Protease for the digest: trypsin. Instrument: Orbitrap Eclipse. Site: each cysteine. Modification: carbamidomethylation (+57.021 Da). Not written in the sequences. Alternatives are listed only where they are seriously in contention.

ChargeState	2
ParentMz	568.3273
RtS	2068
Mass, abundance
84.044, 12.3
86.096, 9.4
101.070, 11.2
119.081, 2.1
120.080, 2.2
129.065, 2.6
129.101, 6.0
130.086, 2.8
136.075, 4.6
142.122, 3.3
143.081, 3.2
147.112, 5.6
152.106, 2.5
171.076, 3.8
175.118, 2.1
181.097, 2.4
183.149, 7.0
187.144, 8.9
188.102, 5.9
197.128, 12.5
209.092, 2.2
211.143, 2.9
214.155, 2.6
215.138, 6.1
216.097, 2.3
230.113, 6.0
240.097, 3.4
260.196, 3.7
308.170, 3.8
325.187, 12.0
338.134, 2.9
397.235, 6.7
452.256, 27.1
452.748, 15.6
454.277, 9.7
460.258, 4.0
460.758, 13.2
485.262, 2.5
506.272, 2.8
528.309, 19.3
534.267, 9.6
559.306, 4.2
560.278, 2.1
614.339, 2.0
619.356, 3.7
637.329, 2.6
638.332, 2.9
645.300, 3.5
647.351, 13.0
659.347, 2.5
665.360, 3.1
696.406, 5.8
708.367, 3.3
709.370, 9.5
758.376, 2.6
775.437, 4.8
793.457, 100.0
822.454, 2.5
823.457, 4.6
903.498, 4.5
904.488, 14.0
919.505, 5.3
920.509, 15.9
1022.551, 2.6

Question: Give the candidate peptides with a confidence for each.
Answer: LTQPELGHLK
Probability: 0.99

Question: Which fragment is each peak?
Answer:
793.457 → y7
452.256 → y8-H2O²⁺
452.748 → y8-NH3²⁺
904.488 → y8-NH3
647.351 → PELGHL internal
197.128 → b2-H2O
84.044 → imm. E-H2O
325.187 → b3-H2O
101.070 → imm. Q
454.277 → y4
534.267 → PELGH internal
86.096 → imm. L/I
187.144 → a2
397.235 → y7²⁺
215.138 → b2
230.113 → TQ internal
129.101 → y1-H2O
696.406 → y6
147.112 → y1
775.437 → y7-H2O
903.498 → y8-H2O
308.170 → LGH internal
260.196 → y2
665.360 → b6-NH3
130.086 → y1-NH3
1022.551 → y9

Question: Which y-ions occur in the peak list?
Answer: y1, y2, y4, y6, y7 and y9.

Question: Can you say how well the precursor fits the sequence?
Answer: The m/z calculates to 568.3271, so the error is +0.3 ppm.

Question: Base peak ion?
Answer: What appears at m/z 793.457 is y7, namely the last 7 residues (PELGHLK), charge 1+.